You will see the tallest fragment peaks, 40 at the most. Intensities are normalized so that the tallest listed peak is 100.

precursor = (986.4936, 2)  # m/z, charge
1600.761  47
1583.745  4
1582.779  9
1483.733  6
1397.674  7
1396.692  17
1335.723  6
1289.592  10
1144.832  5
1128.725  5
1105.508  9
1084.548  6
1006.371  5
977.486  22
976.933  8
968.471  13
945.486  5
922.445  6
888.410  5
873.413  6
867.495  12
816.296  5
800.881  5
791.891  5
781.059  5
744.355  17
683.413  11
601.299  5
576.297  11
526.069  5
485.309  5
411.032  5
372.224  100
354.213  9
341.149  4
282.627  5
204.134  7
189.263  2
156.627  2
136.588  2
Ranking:
#1 KVSSSSPQSGC[Carbamidomethyl]PSPTIPAGK (good)
Mods: carbamidomethylation on C11; Elemental formula: C82H138N24O30S; Matched intensity: 75%; Backbone bonds with an ion: 9 of 19; Order not fixed by the main ion series: V2-S5, P7-S9, G10-C11, P12-S13, P14-T15, P17-A18, G19-K20
Matched peaks:
m/z 204.134: y2
m/z 372.224: y4
m/z 485.309: y5
m/z 683.413: y7
m/z 867.495: y9
m/z 1084.548: y11
m/z 1396.692: y14
m/z 1483.733: y15
m/z 922.445: y19^2
m/z 576.297: b6
m/z 1105.508: b11
m/z 1289.592: b13
m/z 744.355: b15^2
m/z 1600.761: b16
m/z 800.881: b16^2
m/z 354.213: y4-H2O
m/z 1582.779: b16-H2O
m/z 1583.745: b16-NH3
m/z 791.891: b16-H2O^2
m/z 977.486: p-H2O^2

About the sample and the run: Acquired with HCD fragmentation. The sample consists of synthetic peptides.